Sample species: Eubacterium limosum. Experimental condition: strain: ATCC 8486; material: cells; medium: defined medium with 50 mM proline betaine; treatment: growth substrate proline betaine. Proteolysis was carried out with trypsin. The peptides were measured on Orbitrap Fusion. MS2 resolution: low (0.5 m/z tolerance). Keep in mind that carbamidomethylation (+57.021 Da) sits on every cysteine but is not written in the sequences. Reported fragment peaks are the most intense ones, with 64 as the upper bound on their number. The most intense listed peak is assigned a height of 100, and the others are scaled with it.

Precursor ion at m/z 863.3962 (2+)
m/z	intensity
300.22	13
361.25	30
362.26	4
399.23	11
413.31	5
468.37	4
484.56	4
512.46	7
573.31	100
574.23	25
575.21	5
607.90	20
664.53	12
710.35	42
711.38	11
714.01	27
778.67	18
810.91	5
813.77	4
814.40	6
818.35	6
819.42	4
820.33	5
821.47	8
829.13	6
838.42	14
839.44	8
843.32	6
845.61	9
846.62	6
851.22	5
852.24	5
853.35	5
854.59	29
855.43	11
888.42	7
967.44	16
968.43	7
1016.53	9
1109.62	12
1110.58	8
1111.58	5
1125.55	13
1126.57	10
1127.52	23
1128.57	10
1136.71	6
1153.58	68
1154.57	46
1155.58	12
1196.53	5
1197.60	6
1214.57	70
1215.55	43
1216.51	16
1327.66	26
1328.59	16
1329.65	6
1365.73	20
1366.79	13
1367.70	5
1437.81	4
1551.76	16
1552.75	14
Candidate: VAEVISCEQHPDADR (confidence 99%)
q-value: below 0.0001
Neutral mass: 1724.778 Da
Residues whose order the peaks leave open: V1-A2, P11-D12, A13-D14
Labelled peaks: {"b3": 300.22, "y3": 361.25, "y3 M+1": 362.26, "b4": 399.23, "b5": 512.46, "y5": 573.31, "y5 M+1": 574.23, "y10++": 607.90, "y11++": 664.53, "y6": 710.35, "y6 M+1": 711.38, "y12++": 714.01, "y13++": 778.67, "y7-NH3": 821.47, "y7": 838.42, "y7 M+1": 839.44, "precursor-H2O++": 854.59, "b8": 888.42, "y8": 967.44, "y8 M+1": 968.43, "b9": 1016.53, "a10": 1125.55, "y9": 1127.52, "y9 M+1": 1128.57, "b10-NH3": 1136.71, "b10": 1153.58, "b10 M+1": 1154.57, "y10-H2O": 1196.53, "y10-NH3": 1197.60, "y10": 1214.57, "y10 M+1": 1215.55, "y11": 1327.66, "y11 M+1": 1328.59, "b12": 1365.73, "b12 M+1": 1366.79, "b14": 1551.76, "b14 M+1": 1552.75}